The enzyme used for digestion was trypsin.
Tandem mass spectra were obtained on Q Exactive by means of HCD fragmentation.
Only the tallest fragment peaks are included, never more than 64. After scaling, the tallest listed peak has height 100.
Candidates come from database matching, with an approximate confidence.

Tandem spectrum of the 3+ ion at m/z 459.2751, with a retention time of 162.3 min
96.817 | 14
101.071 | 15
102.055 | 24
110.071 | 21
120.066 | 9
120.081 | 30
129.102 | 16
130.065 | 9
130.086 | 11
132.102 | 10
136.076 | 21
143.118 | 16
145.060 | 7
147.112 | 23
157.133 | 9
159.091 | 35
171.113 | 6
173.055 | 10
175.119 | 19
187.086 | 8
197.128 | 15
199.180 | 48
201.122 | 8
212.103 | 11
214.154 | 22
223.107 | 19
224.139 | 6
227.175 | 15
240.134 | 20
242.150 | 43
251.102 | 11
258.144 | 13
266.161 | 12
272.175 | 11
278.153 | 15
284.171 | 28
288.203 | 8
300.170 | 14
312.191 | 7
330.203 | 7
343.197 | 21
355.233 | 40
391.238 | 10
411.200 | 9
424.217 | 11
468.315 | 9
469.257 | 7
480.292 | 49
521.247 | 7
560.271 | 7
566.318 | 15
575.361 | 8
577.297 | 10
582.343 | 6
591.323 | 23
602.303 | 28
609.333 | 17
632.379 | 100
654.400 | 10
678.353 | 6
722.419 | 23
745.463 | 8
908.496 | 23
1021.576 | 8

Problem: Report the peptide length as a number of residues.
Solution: Number of residues: 11.

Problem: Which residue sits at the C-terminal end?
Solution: That is lysine (K).

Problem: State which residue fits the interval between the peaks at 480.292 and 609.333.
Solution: The gap amounts to 129.041; the matching residue is glutamate (E) at residue mass 129.043.

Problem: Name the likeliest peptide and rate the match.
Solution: LLQIWIEPVHK, 0.99

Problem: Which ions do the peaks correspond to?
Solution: 480.292 y4, 199.180 a2, 355.233 b3, 159.091 immonium W, 284.171 y2, 102.055 immonium E, 722.419 y6, 908.496 y7, 147.112 y1, 591.323 y5-18, 110.071 immonium H, 609.333 y5, 129.102 y1-18, 227.175 b2, 566.318 y9-18^2, 101.071 immonium Q, 266.161 y2-18, 130.086 y1-17, 654.400 b5, 468.315 b4, 1021.576 y8

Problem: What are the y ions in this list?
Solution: y1, y2, y4, y5, y6, y7 and y8.